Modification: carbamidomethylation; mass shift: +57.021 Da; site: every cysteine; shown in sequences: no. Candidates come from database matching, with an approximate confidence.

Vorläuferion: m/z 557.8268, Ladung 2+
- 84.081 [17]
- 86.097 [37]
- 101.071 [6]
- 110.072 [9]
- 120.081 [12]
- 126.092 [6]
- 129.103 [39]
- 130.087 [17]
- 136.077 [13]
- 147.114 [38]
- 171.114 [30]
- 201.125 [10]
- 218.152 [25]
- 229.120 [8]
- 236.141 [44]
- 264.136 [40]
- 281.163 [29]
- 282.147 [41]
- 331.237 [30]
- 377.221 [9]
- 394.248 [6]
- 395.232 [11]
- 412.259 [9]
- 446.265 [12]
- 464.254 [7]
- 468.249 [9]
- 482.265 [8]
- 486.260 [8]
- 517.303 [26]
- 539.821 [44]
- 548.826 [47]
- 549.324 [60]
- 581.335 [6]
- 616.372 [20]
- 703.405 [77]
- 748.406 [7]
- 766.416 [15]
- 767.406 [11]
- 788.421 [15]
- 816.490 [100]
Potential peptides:
* QK[Acetyl]LSVADLAK	low
* [Acetyl]-QKLSVADLAK	very low
Marked peaks for the first candidate: imm K-NH3 84.081; imm L/I 86.097; a1 101.071; imm K(ac)-NH3 126.092; y1-H2O 129.103; y1-NH3 130.087; y1 147.114; int(VA) 171.114; y2-NH3 201.125; y2 218.152; int(DL) 229.120; b2-H2O 281.163; b2-NH3 282.147; y3 331.237; b3-H2O 394.248; b3-NH3 395.232; b3 412.259; y4 446.265; b4-NH3 482.265; y5 517.303; prec-H2O++ 548.826; prec-NH3++ 549.324; b5-NH3 581.335; y6 616.372; y7 703.405; b7-H2O 766.416; b7-NH3 767.406; y8 816.490

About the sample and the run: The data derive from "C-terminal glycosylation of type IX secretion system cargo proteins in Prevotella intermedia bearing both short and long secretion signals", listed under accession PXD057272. Sample organism: Prevotella intermedia ATCC 25611 = DSM 20706. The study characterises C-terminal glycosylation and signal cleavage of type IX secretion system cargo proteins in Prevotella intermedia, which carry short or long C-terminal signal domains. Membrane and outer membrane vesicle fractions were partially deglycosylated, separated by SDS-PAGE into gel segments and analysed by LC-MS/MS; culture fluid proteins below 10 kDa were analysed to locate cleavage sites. Sample conditions: strain: ATCC 25611; medium: brain-heart infusion and tryptic soy broth with hemin, vitamin K and cysteine; time: 24 h growth. Cleavage enzyme: trypsin. The mass spectrometer was Orbitrap Fusion Lumos.